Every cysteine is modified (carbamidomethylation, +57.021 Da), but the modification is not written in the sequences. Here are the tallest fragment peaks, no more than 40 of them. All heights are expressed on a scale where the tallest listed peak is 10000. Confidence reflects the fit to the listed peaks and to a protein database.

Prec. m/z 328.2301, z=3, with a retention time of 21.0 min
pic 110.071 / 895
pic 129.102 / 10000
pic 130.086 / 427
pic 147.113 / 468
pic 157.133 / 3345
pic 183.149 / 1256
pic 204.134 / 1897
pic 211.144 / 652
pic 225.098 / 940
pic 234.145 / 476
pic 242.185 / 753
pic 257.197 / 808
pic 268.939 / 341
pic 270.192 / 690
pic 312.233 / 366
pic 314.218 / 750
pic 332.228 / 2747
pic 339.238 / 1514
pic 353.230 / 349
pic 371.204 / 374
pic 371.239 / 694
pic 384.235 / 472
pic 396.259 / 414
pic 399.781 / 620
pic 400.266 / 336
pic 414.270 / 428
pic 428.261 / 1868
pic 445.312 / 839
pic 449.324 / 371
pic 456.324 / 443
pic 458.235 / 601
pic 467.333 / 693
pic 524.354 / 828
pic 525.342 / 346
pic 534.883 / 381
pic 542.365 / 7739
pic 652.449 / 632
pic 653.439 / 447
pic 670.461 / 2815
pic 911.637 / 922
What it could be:
  ALKKPIKGK [0.99]
Mods: none; Formula: C46H87N13O10; Precursor error: -1.4 ppm; Share of listed intensity explained: 78%; Backbone bonds with an ion: 8 of 8; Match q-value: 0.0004; From protein: N-lysine methyltransferase KMT5A (KMT5A, Q9NQR1); Location: 197-205; Order taken from the database: none
Ions assigned: 129.10 = y1-H2O, 130.09 = y1-NH3, 147.11 = y1, 157.13 = a2, 183.15 = int(PI-CO), 204.13 = y2, 211.14 = int(PI), 242.19 = int(LK), 257.20 = int(KK), 314.22 = y3-H2O, 332.23 = y3, 339.24 = int(KPI), 396.26 = int(PIKG), 399.78 = y7^2, 445.31 = y4, 456.32 = y8^2, 467.33 = int(LKKP), 525.34 = y5-NH3, 542.37 = y5, 653.44 = y6-NH3, 670.46 = y6, 911.64 = y8

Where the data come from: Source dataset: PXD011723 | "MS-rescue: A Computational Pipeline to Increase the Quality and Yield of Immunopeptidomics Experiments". Sample source (organism): Homo sapiens. No protease step here; the peptides were measured undigested. Instrument = Orbitrap Fusion Lumos.